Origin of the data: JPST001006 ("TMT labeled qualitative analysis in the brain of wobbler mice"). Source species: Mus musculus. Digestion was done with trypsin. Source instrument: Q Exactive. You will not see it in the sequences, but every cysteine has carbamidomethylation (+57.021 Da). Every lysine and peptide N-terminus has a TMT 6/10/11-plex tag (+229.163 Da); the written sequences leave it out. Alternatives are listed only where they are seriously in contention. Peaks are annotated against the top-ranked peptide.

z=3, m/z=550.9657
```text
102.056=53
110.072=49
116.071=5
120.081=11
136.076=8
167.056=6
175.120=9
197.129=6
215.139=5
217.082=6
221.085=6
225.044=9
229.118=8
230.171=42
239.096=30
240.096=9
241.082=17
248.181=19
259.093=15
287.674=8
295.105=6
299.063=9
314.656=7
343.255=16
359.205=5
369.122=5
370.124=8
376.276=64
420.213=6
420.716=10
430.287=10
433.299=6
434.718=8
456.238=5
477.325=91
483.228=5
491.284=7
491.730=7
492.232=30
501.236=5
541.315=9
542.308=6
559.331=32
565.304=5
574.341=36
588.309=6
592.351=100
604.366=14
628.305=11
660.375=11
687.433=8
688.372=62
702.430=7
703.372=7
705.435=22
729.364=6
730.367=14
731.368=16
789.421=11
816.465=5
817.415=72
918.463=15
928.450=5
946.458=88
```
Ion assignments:
mz,ion
376.276,y(1) +K
477.325,y(2) +T
592.351,y(3) +D
705.435,y(4) +L
343.255,b(1) +I
430.287,b(2) +S
559.331,b(3) +E
688.372,b(4) +E
817.415,b(5) +E
946.458,b(6) +E
574.341,y(3)-H2O
287.674,y(3)-H2O^2+
816.465,y(5)-H2O
541.315,b(3)-H2O
928.450,b(6)-H2O
660.375,a(4)
789.421,a(5)
918.463,a(6)
217.082,int SE
229.118,int LD
241.082,int EE-H2O
259.093,int EE
102.056,immonium E
230.171,whole tag
Possible peptides:
1. ISEEEELDTK	0.99
Modified residues: only the fixed ones
Monoisotopic mass: 1649.8765 Da
Explained intensity: 66%
Bonds covered: 9 of 9
From protein: Astrocytic phosphoprotein PEA-15 (Pea15, Q62048)
Protein positions: 89-98
Measured neutral mass: 1649.875 Da
Stretches of unproven order: none